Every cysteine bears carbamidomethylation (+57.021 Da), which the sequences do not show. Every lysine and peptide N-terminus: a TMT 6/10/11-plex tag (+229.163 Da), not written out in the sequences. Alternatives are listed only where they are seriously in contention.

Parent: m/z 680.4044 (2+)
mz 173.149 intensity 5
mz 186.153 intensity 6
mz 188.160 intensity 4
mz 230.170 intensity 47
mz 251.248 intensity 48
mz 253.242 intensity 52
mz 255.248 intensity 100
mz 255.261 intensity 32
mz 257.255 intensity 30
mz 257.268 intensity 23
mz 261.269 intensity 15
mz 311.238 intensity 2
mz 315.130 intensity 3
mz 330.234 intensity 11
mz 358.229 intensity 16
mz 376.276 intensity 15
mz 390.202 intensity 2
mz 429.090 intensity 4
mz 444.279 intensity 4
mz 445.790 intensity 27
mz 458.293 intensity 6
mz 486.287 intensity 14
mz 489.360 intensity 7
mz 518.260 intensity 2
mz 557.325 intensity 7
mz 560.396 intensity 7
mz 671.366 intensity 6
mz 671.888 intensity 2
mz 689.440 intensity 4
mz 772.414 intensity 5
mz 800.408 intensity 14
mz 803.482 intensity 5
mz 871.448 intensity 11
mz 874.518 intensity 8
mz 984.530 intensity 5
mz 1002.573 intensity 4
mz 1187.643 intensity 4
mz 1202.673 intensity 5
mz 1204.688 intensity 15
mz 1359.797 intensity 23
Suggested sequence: QQANEALK
Est. probability: 0.99
Calculated mass: 1358.7924 Da | Mass error: +1.4 ppm | Explained intensity: 36% | Cleavages seen: 7 of 7 | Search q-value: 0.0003 | From protein: Leucine--tRNA ligase, cytoplasmic (A0A3Q2D199) | Observed mass: 1358.794 Da | Residues whose order the peaks leave open: none
Ion assignments: whole tag at 230.170 | ANE internal at 315.130 | a1 at 330.234 | b1 at 358.229 | y1 at 376.276 | a2 at 458.293 | b2 at 486.287 | y2 at 489.360 | b3 at 557.325 | y3 at 560.396 | b4 at 671.366 | precursor-NH3(2+) at 671.888 | y4 at 689.440 | a5 at 772.414 | b5 at 800.408 | y5 at 803.482 | b6 at 871.448 | y6 at 874.518 | b7 at 984.530 | y7 at 1002.573 | precursor at 1359.797

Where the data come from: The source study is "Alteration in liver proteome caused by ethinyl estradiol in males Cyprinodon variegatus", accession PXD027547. Taxonomy: Cyprinodon variegatus. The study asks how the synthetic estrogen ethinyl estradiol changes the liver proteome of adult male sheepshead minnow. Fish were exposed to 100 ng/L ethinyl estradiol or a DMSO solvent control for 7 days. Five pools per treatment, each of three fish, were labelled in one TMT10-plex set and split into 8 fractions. Proteolysis: trypsin. Instrument for these spectra: LTQ Orbitrap Elite.